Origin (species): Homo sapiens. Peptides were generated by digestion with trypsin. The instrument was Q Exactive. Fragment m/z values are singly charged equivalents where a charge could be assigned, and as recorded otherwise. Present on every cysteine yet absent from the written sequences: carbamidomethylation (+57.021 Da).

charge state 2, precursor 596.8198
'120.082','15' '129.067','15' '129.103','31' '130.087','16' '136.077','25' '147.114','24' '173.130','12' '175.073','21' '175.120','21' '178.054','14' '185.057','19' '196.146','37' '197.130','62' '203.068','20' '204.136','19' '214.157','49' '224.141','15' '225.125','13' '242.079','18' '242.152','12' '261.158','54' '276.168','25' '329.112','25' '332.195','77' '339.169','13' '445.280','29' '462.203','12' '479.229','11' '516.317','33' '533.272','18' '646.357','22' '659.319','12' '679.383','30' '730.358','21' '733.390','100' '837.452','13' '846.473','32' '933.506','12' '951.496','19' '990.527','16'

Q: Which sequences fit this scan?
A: QLNGTYAIAGGK
P(correct): 99%

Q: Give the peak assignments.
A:
- 147.114: y1
- 204.136: y2
- 261.158: y3
- 332.195: y4
- 445.280: y5
- 516.317: y6
- 679.383: y7
- 837.452: y9
- 951.496: y10
- 242.152: b2
- 129.103: y1-H2O
- 130.087: y1-NH3
- 224.141: b2-H2O
- 225.125: b2-NH3
- 339.169: b3-NH3
- 659.319: b6-H2O
- 730.358: b7-H2O
- 214.157: a2
- 129.067: internal AG
- 136.077: immonium Y

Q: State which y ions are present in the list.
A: y1, y2, y3, y4, y5, y6, y7, y9 and y10.

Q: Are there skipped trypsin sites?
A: No missed cleavages.